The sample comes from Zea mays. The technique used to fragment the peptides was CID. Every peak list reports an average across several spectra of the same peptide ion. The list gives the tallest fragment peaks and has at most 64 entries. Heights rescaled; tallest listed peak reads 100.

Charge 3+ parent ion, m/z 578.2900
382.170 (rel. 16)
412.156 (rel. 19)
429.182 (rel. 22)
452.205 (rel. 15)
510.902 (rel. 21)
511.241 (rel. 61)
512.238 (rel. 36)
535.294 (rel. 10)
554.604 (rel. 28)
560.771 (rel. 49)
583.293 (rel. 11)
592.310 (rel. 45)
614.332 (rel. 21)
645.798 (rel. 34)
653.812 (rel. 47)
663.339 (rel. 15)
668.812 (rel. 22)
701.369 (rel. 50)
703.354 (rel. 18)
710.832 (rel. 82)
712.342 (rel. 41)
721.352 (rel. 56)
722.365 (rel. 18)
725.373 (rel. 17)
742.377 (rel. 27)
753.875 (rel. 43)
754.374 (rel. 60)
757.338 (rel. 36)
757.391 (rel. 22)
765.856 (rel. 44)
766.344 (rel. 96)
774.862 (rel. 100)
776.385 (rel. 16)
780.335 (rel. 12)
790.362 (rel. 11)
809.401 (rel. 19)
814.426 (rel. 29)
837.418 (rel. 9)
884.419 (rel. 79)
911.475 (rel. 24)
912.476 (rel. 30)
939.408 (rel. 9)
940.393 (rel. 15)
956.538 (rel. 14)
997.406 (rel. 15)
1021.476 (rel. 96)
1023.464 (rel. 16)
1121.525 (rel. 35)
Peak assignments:
internal-QNW 429.182
y8++ 511.241
y4 535.294
y13+++ 554.604
y9++ 560.771
y5 592.310
y10++ 653.812
y6-H2O 703.354
y11++ 710.832
y6 721.352
y6 13C 722.365
y12-H2O++ 765.856
y12-NH3++ 766.344
y12++ 774.862
y7 884.419
y8 1021.476
Candidates, best first:
#1 AIQNWVHYEGNVFR (confident)
Mods: none
Chemical formula: C80H113N23O21
Monoisotopic mass: 1731.8481 Da
Bonds covered: 10 of 13
Residues whose order the peaks leave open: N11-R14